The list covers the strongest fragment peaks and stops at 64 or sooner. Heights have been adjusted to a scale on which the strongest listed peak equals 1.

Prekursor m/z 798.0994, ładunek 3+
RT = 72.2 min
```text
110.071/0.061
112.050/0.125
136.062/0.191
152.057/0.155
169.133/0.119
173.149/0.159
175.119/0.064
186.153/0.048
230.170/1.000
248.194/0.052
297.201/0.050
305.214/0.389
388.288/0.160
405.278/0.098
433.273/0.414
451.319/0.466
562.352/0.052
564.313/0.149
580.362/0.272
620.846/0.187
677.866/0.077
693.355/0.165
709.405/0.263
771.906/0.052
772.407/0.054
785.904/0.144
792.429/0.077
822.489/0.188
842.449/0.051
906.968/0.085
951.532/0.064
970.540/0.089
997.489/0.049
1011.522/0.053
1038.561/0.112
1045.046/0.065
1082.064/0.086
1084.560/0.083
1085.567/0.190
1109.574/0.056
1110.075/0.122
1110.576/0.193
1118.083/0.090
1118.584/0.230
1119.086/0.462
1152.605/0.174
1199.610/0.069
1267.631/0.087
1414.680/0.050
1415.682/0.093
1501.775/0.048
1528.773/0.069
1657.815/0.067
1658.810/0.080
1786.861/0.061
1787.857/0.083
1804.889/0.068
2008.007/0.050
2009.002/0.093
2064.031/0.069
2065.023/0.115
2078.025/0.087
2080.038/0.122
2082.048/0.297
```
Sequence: (+304.21)-QMEK(+304.21)DNSELEEK(+304.21) (prob. 0.99)
PTMs: a TMTpro tag on the N-terminus, a TMTpro tag on K4 and a TMTpro tag on K12
Elemental formula: C83[13C]21H173N19[15N]6O35S
Error: -0.4 ppm
Matched intensity: 39%
Bond coverage: 11 of 11
Source protein: DNA repair protein RAD50 (RAD50, Q92878)
Neutral mass: 2391.276 Da
Residues whose order the peaks leave open: none
Interpreted peaks:
305.214 tag ion
405.278 a1+
433.273 b1+
451.319 y1+
562.352 y2-H2O+
564.313 b2+
580.362 y2+
620.846 b5++
677.866 b6++
693.355 b3+
709.405 y3+
785.904 b8++
792.429 prec-NH3+++
822.489 y4+
842.449 b9++
906.968 b10++
951.532 y5+
1038.561 y6+
1152.605 y7+
1267.631 y8+

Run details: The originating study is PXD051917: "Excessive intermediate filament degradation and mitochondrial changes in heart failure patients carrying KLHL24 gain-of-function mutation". The sample comes from Homo sapiens. The study asks how a gain-of-function mutation in the ubiquitin ligase adaptor KLHL24 causes heart failure. It compares patient-derived induced pluripotent stem cell cardiomyocytes carrying the mutation with gene-repaired isogenic controls by TMT proteomics, and patient left ventricle tissue with control tissue by label-free proteomics. Cardiomyocytes were lysed in SDS, reduced, alkylated, digested with trypsin, labelled with TMTpro, pooled and split into 20 high-pH fractions. FFPE heart tissue was digested label-free. Both were run on nanoLC C18 with Orbitrap Exploris 480 DDA. Protein digestion was performed with trypsin. Precursors were fragmented using HCD; instrument: Orbitrap Exploris 480.